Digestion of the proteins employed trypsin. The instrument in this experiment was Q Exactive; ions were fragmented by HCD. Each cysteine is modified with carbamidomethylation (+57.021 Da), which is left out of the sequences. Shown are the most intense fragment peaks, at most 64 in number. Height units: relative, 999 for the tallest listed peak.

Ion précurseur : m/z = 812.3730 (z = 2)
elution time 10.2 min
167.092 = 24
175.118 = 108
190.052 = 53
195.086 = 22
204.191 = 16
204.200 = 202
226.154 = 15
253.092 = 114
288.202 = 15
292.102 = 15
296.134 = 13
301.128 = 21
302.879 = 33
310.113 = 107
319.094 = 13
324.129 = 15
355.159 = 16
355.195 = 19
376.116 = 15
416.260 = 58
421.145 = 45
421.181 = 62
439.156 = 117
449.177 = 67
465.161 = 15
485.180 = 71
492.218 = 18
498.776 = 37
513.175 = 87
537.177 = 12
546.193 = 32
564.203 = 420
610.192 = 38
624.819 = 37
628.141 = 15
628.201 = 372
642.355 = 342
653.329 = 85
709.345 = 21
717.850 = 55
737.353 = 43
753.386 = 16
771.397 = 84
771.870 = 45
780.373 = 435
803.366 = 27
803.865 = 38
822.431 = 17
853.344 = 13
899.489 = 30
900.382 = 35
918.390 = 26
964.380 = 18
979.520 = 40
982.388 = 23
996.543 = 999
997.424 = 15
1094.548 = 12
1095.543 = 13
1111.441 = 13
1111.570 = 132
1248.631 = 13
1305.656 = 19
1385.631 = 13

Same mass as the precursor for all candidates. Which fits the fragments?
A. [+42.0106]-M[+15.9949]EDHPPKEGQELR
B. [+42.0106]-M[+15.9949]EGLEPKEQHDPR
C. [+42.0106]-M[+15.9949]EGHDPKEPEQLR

Candidate C, [+42.0106]-M[+15.9949]EGHDPKEPEQLR. Number of matched b and y ions: 7 for A, 9 for B and 21 for C.

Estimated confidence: near certain, 99%
Peaks accounted for: 167.092 int(GH-CO); 175.118 y1; 190.052 b1; 195.086 int(GH); 226.154 int(PK); 253.092 int(HD); 288.202 y2; 310.113 int(GHD); 319.094 b2; 324.129 int(EGH); 355.159 int(PEQ); 355.195 int(PKE); 376.116 b3; 416.260 y3; 439.156 int(EGHD); 449.177 b4-CH4SO; 485.180 a4; 498.776 y8++; 513.175 b4; 564.203 b5-CH4SO; 610.192 b5-H2O; 624.819 y10++; 628.201 b5; 642.355 y5; 653.329 y11++; 709.345 int(PKEPEQ); 717.850 y12++; 753.386 y6-H2O; 771.397 y6; 780.373 precursor-CH4SO++; 803.366 precursor-H2O++; 803.865 precursor-NH3++; 853.344 b7; 899.489 y7; 918.390 b8-CH4SO; 964.380 b8-H2O; 979.520 y8-NH3; 982.388 b8; 996.543 y8; 1094.548 y9-NH3; 1095.543 y9-NH3 isotope; 1111.570 y9; 1248.631 y10; 1305.656 y11; 1385.631 b12-CH4SO